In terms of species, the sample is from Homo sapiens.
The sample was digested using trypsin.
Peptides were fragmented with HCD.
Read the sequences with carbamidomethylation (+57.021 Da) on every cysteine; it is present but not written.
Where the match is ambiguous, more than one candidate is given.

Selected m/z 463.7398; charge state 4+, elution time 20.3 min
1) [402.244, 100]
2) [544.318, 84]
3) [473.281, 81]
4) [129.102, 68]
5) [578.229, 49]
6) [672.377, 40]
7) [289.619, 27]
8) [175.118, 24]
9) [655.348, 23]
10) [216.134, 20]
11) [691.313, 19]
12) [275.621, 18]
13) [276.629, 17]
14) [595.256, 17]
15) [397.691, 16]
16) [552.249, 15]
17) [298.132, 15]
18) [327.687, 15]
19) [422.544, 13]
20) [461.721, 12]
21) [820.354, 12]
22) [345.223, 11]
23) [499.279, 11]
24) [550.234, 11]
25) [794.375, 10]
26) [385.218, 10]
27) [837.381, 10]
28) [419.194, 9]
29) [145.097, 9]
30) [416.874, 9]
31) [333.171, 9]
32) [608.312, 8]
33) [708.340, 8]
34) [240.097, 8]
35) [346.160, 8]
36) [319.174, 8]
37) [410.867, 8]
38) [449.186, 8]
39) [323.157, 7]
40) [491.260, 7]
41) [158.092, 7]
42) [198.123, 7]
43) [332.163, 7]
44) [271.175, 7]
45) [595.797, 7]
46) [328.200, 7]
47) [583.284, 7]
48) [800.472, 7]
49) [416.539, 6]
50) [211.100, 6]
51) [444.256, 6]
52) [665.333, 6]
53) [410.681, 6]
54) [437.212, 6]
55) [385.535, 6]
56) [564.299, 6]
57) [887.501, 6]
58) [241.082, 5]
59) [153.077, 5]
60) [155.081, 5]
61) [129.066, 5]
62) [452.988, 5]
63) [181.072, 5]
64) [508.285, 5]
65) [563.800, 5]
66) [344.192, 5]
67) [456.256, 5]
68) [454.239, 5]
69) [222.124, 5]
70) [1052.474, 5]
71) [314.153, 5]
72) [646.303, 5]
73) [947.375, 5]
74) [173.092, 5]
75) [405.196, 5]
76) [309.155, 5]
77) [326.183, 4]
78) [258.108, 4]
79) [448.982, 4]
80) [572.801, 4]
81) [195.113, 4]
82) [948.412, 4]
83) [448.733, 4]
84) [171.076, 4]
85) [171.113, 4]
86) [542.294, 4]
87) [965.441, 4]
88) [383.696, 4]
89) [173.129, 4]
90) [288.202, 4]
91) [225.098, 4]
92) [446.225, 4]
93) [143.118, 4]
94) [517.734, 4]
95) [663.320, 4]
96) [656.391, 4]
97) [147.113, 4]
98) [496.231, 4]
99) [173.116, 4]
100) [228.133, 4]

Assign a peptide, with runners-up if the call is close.
* [Carbamyl]-HREELEQSKQAAGGLR	firm, 99%

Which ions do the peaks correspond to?
129.066 (AG internal); 143.118 (GL-CO internal); 153.077 (a1); 158.092 (y1-NH3); 171.113 (GL internal); 173.116 (y3++); 175.118 (y1); 181.072 (b1); 198.123 (SK-H2O internal); 216.134 (SK internal); 225.098 (b3-NH3++); 228.133 (GGL internal); 240.097 (EQ-H2O internal); 258.108 (EQ internal); 271.175 (y2-NH3); 288.202 (y2); 289.619 (b4-NH3++); 298.132 (b4++); 326.183 (QSK-H2O internal); 328.200 (y3-NH3); 344.192 (QSK internal); 345.223 (y3); 346.160 (b5-NH3++); 385.218 (y4-NH3); 402.244 (y4); 410.681 (b6-NH3++); 419.194 (b6++); 444.256 (y9++); 449.186 (b3-NH3); 456.256 (y5-NH3); 473.281 (y5); 499.279 (y10-H2O++); 508.285 (y10++); 517.734 (b8-H2O++); 544.318 (y6); 563.800 (y11-H2O++); 564.299 (y11-H2O++ iso1); 572.801 (y11++); 578.229 (b4-NH3); 595.256 (b4); 646.303 (b10-NH3++); 655.348 (y7-NH3); 672.377 (y7); 691.313 (b5-NH3); 708.340 (b5); 800.472 (y8); 820.354 (b6-NH3); 837.381 (b6); 887.501 (y9); 948.412 (b7-NH3); 965.441 (b7); 1052.474 (b8)

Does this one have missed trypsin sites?
2 missed: after R2 and K9.

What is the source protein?
Nuclear mitotic apparatus protein 1 (NUMA1, Q14980), residues 1381 to 1396.